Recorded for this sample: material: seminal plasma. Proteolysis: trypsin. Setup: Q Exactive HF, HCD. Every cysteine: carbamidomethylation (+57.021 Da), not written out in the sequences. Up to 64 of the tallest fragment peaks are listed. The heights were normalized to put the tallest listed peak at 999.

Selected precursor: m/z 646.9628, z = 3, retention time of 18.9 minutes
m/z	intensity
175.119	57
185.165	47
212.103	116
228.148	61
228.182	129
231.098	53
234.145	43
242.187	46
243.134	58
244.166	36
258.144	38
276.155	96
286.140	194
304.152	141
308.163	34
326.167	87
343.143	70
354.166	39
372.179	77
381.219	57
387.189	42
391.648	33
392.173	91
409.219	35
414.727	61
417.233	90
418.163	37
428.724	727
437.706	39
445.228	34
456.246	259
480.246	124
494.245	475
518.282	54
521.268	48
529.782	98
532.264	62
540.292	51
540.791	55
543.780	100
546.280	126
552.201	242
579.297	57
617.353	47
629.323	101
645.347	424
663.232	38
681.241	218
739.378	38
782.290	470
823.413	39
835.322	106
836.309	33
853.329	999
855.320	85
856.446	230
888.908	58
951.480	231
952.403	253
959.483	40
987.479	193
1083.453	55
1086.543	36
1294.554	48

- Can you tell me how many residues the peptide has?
  Length: 17 residues.

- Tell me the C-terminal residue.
  R (arginine).

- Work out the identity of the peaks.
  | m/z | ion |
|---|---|
| 853.329 | y7 |
| 428.724 | b8 2+ |
| 494.245 | b9 2+ |
| 782.290 | y6 |
| 645.347 | b6 |
| 952.403 | y8 |
| 552.201 | y4 |
| 856.446 | b8 |
| 681.241 | y5 |
| 987.479 | b9 |
| 546.280 | b5 |
| 212.103 | internal PN |
| 835.322 | y7-H2O |
| 543.780 | b10 2+ |
| 392.173 | y3 |
| 343.143 | internal PNM |
| 175.119 | y1 |
| 579.297 | b11 2+ |
| 1083.453 | y9 |
| 518.282 | a5 |
| 231.098 | internal TE |
| 1294.554 | y11 |
| 617.353 | a6 |
| 959.483 | a9 |
| 663.232 | y5-H2O |
| 418.163 | y7-H2O 2+ |
| 1086.543 | b10 |
| 244.166 | a3 |
| 409.219 | b4 |
| 445.228 | internal AHHV |
| 836.309 | y7-NH3 |
| 391.648 | y6 2+ |

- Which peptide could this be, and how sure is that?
  * ISAHHVPNMVATECGCR: high

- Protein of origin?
  Muellerian-inhibiting factor (AMH, A0A3Q2I882), residues 607 to 623; number of other genes with the same peptide: 1.

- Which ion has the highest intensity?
  The identity of the m/z 853.329 peak is y7: the last 7 residues (ATECGCR), charge 1+.

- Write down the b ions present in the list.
  b4, b5, b6, b8, b9, b10 and b11.

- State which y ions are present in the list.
  y1, y3, y4, y5, y6, y7, y8, y9 and y11.